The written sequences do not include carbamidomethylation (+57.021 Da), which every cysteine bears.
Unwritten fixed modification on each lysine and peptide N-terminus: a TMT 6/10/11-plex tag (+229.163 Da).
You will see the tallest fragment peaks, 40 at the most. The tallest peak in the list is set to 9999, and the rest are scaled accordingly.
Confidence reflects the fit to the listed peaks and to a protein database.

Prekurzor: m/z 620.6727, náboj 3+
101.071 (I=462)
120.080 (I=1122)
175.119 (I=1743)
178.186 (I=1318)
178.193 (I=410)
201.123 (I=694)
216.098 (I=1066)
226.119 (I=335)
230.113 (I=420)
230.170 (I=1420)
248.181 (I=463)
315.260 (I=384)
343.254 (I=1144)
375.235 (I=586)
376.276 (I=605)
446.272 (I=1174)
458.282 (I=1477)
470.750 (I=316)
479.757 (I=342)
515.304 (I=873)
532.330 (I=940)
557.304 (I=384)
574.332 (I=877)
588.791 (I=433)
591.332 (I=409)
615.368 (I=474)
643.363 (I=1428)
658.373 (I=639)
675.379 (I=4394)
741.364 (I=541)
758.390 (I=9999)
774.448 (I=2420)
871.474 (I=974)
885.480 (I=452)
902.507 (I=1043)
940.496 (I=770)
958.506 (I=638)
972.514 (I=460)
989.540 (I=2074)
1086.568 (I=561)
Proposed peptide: IDGQDISQVTQASLR
How sure: confident, 99%
Mods: only the fixed ones | Elemental formula: C75[13C]4H135N22[15N]O28 | Theoretical neutral mass: 1858.9951 Da | Mass error: +0.6 ppm | Share of listed intensity explained: 84% | Bonds covered: 13 of 14 | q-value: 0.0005 | Protein match: ATP-binding cassette sub-family B member 6 (ABCB6, Q9NP58) | Protein positions: 649-663 | Taxon: Homo sapiens | Precursor neutral mass: 1858.996 Da
Fragment ions:
m/z 101.071: immonium Q
m/z 175.119: y1
m/z 201.123: internal-IS
m/z 216.098: internal-SQ
m/z 230.113: internal-TQ
m/z 230.170: cleaved tag
m/z 315.260: a1
m/z 343.254: b1
m/z 375.235: y3
m/z 446.272: y4
m/z 458.282: b2
m/z 515.304: b3
m/z 557.304: y5-NH3
m/z 574.332: y5
m/z 615.368: a4
m/z 643.363: b4
m/z 675.379: y6
m/z 741.364: b5-NH3
m/z 758.390: b5
m/z 774.448: y7
m/z 871.474: b6
m/z 885.480: y8-NH3
m/z 902.507: y8
m/z 940.496: b7-H2O
m/z 958.506: b7
m/z 972.514: y9-NH3
m/z 989.540: y9
m/z 1086.568: b8

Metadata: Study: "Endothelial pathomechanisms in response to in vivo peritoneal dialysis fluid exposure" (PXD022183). Derived from Homo sapiens. Peptides were produced with trypsin as the protease. Note that the data were acquired on Q Exactive with HCD fragmentation.